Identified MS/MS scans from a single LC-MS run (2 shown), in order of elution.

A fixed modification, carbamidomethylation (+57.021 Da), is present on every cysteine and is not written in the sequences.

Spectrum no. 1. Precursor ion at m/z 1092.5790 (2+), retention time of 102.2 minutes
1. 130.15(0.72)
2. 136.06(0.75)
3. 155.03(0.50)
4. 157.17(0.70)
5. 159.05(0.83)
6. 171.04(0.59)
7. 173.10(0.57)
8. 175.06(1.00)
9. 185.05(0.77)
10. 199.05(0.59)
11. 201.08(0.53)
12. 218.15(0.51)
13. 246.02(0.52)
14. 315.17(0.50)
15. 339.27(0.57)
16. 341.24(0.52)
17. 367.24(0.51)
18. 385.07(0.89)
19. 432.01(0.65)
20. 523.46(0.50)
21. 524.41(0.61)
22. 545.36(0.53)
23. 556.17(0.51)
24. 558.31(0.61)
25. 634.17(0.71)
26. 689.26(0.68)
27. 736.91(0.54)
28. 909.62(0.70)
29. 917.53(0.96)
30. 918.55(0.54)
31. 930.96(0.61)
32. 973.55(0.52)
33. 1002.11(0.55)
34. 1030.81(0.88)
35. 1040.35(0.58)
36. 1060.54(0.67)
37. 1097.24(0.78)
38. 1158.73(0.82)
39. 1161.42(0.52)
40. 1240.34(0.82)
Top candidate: SAPTADLELQQLDLGSLASVR - fairly confident
Mods: none | Error: +0.0 ppm
Labelled peaks: y1 (175.06), y4 (432.01), y5 (545.36), y7 (689.26), y9 (917.53), y10 (1030.81), y11 (1158.73), b2 (159.05), y1-H2O (157.17), y9 isotope (918.55)

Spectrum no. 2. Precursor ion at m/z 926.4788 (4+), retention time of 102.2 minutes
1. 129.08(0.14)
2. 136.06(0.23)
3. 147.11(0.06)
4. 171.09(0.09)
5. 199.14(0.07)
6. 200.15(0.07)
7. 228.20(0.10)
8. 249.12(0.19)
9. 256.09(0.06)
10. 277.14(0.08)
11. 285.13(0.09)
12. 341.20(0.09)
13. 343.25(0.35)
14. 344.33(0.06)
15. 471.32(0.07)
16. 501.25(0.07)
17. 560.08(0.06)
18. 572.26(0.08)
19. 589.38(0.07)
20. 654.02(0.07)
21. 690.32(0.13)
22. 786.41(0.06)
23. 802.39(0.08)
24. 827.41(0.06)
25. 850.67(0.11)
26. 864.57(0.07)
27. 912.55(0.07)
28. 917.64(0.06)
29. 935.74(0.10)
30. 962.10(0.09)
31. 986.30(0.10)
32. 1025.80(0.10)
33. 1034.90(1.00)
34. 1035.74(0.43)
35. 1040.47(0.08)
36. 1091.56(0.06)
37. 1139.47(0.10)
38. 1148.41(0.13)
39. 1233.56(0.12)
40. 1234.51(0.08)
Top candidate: YLDGMSDEEVVGLNIPTGIPLRYDLDENLKPVK - fairly confident
Mods: none | Error: -0.0 ppm
Labelled peaks: y1 (147.11), y3 (343.25), y4 (471.32), y7 (827.41), y13^2 (802.39), y14^2 (850.67), y16^2 (935.74), y17^2 (986.30), y18^2 (1034.90), y18^3 (690.32), y19^2 (1091.56), y20^2 (1148.41), y22^2 (1233.56), b2 (277.14), b9 (1040.47), b10 (1139.47), b17^2 (917.64), y1-H2O (129.08), y2-H2O (228.20), y18-H2O^2 (1025.80), a2 (249.12), imm. Y (136.06)

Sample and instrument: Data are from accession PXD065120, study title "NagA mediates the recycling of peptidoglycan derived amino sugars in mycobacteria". Organism(s): Mycolicibacterium smegmatis. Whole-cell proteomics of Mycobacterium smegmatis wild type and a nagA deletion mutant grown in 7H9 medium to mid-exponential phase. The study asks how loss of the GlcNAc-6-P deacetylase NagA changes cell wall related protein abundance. The peptides result from digestion with trypsin. Instrument: Orbitrap Fusion. The fragment scans are low resolution (about ±0.5 m/z).